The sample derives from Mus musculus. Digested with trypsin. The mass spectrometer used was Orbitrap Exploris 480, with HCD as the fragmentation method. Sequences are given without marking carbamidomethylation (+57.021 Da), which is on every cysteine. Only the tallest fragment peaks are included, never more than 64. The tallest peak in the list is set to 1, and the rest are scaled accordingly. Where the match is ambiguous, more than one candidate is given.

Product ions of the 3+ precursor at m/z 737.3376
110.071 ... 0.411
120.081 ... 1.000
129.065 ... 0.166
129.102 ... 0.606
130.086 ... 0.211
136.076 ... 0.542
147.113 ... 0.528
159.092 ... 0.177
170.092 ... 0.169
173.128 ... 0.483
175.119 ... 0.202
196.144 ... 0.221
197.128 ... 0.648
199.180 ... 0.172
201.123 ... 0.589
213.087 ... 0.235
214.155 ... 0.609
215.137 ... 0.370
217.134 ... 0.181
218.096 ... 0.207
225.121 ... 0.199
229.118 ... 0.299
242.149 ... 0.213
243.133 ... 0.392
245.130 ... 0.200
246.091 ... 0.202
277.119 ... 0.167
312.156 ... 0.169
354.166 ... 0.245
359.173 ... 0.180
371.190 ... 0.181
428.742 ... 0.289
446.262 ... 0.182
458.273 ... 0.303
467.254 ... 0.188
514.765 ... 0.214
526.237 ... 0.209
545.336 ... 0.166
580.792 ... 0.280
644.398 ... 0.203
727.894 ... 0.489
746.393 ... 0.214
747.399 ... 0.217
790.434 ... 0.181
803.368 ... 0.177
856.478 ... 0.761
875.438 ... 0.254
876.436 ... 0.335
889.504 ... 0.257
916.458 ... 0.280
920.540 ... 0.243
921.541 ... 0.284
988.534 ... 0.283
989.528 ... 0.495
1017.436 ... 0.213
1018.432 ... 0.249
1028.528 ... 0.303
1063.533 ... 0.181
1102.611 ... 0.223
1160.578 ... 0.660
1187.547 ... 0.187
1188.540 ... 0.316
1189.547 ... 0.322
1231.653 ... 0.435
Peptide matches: {"NMIENSMFEEEPDVVDLAK": "90%"}
Modifications: none
Chemical formula: C94H148N22O35S2
Monoisotopic mass: 2208.9919 Da
Mass error: -0.4 ppm
Share of listed intensity explained: 26%
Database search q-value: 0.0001
Protein's organism: Mus musculus
Precursor neutral mass: 2208.991 Da
Peak assignments:
mz,ion
120.081,imm. F
129.102,y1-H2O
130.086,y1-NH3
147.113,y1
201.123,y2-NH3
218.096,a2
246.091,b2
312.156,int. PDV
359.173,b3
428.742,y8++
446.262,y4
644.398,y6
856.478,y8